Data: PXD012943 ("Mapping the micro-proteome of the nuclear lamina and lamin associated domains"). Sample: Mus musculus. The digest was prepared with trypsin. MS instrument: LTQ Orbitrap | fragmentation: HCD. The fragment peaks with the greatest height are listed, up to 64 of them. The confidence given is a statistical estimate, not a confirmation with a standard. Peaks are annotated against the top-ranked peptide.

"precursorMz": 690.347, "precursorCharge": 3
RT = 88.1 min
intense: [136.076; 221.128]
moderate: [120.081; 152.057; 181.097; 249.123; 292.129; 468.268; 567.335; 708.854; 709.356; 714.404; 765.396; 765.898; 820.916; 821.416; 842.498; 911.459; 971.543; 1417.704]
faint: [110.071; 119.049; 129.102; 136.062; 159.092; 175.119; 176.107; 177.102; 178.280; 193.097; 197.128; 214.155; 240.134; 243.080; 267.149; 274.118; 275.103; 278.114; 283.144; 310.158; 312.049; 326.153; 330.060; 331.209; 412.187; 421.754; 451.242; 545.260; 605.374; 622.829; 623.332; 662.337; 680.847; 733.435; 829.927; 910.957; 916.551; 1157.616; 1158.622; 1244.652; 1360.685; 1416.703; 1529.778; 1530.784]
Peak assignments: 221.128 (a2); 136.076 (imm(Y)); 249.123 (b2); 292.129 (internal YQ); 120.081 (imm(F)); 714.404 (y6); 709.356 (y12++ isotope); 468.268 (y4); 821.416 (y14-NH3++ isotope); 842.498 (y7); 1417.704 (y12 isotope); 708.854 (y12++); 765.396 (y13++); 971.543 (y8); 820.916 (y14-NH3++); 567.335 (y5); 175.119 (y1); 1416.703 (y12); 159.092 (imm(W)); 331.209 (y3); 623.332 (y10++ isotope); 622.829 (y10++); 1244.652 (y10); 1530.784 (y13 isotope); 1529.778 (y13); 1158.622 (y9 isotope); 274.118 (internal SW); 910.957 (y15++); 1157.616 (y9); 412.187 (b3); 421.754 (y7++); 451.242 (y4-NH3); 110.071 (imm(H))
Candidates:
- TFYQIGDSWEKFVHGVR (prob. 99%)
Backbone bonds with an ion: 13 of 16
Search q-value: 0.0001
Protein's organism: Mus musculus
Neutral mass: 2068.019 Da
Order not fixed by the main ion series: T1-F2, G6-D7, G15-V16